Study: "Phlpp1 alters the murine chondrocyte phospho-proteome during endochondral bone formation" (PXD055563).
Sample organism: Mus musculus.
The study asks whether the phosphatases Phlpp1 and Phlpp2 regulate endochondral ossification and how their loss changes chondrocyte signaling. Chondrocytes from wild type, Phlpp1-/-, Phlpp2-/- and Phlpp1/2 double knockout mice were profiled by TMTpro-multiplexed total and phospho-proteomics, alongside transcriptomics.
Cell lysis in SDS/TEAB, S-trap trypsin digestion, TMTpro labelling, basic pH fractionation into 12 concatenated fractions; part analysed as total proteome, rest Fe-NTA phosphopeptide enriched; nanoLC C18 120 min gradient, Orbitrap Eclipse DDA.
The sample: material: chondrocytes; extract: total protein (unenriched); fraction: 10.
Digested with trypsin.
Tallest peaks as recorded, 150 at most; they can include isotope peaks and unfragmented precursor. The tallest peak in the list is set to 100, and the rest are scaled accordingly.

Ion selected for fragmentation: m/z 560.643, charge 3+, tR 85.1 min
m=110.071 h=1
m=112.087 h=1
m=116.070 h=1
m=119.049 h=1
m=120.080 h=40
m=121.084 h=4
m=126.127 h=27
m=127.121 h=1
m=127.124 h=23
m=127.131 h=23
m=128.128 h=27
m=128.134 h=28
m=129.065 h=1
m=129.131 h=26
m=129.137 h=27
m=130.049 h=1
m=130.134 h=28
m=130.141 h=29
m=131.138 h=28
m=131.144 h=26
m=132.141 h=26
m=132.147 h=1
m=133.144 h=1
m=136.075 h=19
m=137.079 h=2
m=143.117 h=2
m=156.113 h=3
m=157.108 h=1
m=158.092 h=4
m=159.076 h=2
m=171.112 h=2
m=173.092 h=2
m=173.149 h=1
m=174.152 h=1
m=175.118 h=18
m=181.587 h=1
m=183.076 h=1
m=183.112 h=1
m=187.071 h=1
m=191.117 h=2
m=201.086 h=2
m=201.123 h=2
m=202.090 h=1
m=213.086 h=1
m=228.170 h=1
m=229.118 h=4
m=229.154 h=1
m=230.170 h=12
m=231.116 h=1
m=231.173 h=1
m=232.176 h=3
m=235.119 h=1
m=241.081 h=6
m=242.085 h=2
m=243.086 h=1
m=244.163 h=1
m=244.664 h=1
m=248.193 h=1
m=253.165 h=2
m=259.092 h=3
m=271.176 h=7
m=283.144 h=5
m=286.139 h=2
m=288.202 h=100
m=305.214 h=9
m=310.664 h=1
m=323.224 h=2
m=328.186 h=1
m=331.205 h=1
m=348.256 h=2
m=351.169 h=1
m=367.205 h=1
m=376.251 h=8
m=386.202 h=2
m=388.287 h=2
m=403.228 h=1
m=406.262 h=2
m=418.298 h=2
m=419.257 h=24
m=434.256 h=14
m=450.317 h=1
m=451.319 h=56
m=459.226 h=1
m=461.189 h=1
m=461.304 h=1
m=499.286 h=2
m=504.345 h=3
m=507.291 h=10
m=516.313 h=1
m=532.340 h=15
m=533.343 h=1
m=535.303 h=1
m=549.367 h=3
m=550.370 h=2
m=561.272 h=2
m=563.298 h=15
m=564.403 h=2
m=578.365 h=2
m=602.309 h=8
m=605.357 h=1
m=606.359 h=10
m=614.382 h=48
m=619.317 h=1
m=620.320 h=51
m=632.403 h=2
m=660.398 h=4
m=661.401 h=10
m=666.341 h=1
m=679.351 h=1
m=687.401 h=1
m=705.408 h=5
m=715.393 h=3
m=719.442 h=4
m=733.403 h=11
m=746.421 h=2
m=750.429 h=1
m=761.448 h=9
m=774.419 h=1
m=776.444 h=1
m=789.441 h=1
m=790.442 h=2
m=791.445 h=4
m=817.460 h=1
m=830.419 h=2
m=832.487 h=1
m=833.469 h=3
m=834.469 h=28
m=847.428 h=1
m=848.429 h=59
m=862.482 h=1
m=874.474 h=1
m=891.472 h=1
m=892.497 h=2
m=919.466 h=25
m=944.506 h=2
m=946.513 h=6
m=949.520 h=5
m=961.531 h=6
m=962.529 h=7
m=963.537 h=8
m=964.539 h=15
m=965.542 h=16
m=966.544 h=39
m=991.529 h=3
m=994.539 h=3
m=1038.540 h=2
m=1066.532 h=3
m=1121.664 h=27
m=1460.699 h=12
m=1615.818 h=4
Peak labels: y(1) = 451.319; y(2) = 614.382; y(3) = 761.448; y(4) = 832.487; b(1) = 434.256; b(2) = 563.298; b(3) = 620.320; b(4) = 733.403; b(5) = 848.429; b(6) = 919.466; b(7) = 1066.532; b(3)-H2O = 602.309; b(4)-H2O = 715.393; b(5)-H2O = 830.419; a(1) = 406.262; a(2) = 535.303; a(4) = 705.408; a(6) = 891.472; a(7) = 1038.540; internal GL-CO = 143.117; internal EG-CO = 159.076; internal GL = 171.112; internal EG = 187.071; internal LN[Deamidated]-CO = 201.123; internal LN[Deamidated] = 229.118; internal GLN[Deamidated] = 286.139; Imm-F = 120.080; Imm-Y = 136.075; tag ion = 305.214; reporter = 126.127; reporter = 127.121; reporter = 127.124; reporter = 127.131; reporter = 128.128; reporter = 128.134; reporter = 129.131; reporter = 129.137; reporter = 130.134; reporter = 130.141; reporter = 131.138; reporter = 131.144; reporter = 132.141; reporter = 132.147; reporter = 133.144; Imm-F M+1 = 121.084; Imm-Y M+1 = 137.079
ID: [TMTpro]-EEGLN[Deamidated]AFYK[TMTpro] [0.99]
PTMs: a TMTpro tag on the N-terminus, deamidation on N5 and a TMTpro tag on K9
Bonds covered: 8 of 8
Protein: Solute carrier family 25 member 3 (Slc25a3, Q8VEM8)
Protein's organism: Mus musculus